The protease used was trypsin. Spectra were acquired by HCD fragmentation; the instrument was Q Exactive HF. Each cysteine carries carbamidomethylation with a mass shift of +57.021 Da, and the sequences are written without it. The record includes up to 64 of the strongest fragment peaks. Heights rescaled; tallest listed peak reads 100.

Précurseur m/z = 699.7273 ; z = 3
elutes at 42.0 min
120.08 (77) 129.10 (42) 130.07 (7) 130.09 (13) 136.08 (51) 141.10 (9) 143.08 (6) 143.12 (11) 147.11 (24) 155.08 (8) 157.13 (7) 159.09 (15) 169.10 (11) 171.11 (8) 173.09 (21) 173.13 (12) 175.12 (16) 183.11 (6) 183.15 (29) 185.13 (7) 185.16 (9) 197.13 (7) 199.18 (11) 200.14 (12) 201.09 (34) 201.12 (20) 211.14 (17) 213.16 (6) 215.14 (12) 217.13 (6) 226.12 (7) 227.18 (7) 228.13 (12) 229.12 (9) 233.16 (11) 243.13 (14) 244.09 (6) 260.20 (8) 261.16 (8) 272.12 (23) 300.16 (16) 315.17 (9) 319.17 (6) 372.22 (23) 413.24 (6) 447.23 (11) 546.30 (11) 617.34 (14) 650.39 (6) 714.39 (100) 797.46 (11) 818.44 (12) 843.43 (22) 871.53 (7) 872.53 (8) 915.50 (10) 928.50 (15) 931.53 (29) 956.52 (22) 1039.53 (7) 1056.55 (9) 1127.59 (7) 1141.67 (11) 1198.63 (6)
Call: ISNLKDFLPILEPAVQSGR
Conf.: near certain
Elemental formula: C95H157N25O28
Monoisotopic mass: 2096.1630 Da
Mass error: -1.4 ppm
Share of listed intensity explained: 38%
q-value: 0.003
Observed mass: 2096.160 Da
Order not fixed by the main ion series: I1-S2, L4-F7, P9-I10, S17-G18
Fragment assignments:
| m/z | ion |
|---|---|
| 120.08 | F immonium |
| 173.13 | a_2 |
| 175.12 | y_1 |
| 183.11 | b_2-H2O |
| 201.12 | b_2 |
| 315.17 | b_3 |
| 319.17 | y_3 |
| 447.23 | y_4 |
| 546.30 | y_5 |
| 617.34 | y_6 |
| 714.39 | y_7 |
| 818.44 | b_7 |
| 843.43 | y_8 |
| 931.53 | b_8 |
| 956.52 | y_9 |
| 1141.67 | b_10 |